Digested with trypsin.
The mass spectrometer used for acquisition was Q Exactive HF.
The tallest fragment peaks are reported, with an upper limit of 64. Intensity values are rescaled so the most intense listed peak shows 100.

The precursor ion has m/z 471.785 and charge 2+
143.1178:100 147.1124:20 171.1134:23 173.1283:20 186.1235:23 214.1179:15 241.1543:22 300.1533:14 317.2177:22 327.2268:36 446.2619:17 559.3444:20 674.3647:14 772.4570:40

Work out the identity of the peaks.
* 147.1124 = y1 +K
* 317.2177 = y3 +GL
* 446.2619 = y4 +E
* 559.3444 = y5 +L
* 772.4570 = y7 +NV
* 171.1134 = b2 +AV
* 143.1178 = a2
* 186.1235 = VN-CO internal
* 214.1179 = VN internal
* 300.1533 = LEG internal

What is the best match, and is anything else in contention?
AVNVLEGLK
Probability: 0.99
Other candidates: none in contention